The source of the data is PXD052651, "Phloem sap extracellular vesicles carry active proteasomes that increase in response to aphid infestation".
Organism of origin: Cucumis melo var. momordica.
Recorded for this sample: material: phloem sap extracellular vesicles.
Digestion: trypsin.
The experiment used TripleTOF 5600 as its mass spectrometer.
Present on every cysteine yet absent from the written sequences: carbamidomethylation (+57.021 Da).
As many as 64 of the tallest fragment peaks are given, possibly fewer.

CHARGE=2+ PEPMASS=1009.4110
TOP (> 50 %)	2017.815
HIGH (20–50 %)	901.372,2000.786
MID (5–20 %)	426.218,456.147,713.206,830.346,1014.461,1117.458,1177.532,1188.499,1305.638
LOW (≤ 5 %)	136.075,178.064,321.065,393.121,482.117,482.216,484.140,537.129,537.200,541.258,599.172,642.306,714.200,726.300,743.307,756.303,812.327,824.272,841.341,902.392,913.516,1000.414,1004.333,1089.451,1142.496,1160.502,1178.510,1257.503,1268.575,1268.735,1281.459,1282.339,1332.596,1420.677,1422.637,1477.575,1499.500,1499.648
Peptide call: CCYNDKYLASSDDHNR
Assignment confidence: confident
Calculated mass: 2016.8054 Da
Mass error: +1.0 ppm
Intensity explained: 76%
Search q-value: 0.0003
Precursor neutral mass: 2016.807 Da
Stretches of unproven order: S11-D12, H14-R16
Peaks accounted for: 2017.815 = precursor, 901.372 = y8, 1014.461 = y9, 1188.499 = b9, 1117.458 = b8, 1177.532 = y10, 713.206 = b5, 830.346 = y7, 426.218 = y3, 456.147 = a3, 1305.638 = y11, 1089.451 = a8, 484.140 = b3, 1000.414 = precursor-H2O++, 1160.502 = y10-NH3, 1477.575 = b12, 136.075 = Imm-Y, 726.300 = y6-NH3, 321.065 = b2, 541.258 = y4, 743.307 = y6, 812.327 = y7-H2O, 824.272 = b6-NH3, 1257.503 = b10-H2O, 1420.677 = y12